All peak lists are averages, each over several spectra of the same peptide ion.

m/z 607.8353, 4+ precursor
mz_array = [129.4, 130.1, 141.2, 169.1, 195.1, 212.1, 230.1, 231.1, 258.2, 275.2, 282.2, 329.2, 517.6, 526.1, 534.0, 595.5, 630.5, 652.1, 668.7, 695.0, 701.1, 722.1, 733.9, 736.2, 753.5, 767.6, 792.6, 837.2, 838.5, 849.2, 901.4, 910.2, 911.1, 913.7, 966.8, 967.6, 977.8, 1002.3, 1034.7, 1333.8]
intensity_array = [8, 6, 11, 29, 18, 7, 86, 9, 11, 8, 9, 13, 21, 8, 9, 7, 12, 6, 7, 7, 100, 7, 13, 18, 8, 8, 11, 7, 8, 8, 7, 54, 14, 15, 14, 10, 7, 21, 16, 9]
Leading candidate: TQVPALPGRDVLDVEAHILEQK
Certainty: 0.99
Elemental formula: C107H178N30O34; Backbone bonds with an ion: 11 of 21; Order not fixed by the main ion series: T1-Q2, P7-D13, V14-E15, L19-E20, Q21-K22
Matched peaks: 130.1 y1-NH3; 212.1 b2-H2O; 230.1 b2; 258.2 y2-NH3; 275.2 y2; 329.2 b3; 517.6 y4; 534.0 y9(2+); 630.5 y5; 668.7 y18(3+); 695.0 y19-H2O(3+); 701.1 y19(3+); 733.9 y20(3+); 767.6 y6; 838.5 y7; 910.2 y16(2+); 966.8 y17(2+); 1002.3 y18(2+)

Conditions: Sample origin: Zea mays. Fragmentation: HCD. Fragments were measured at unit resolution, so match them within 0.5 m/z.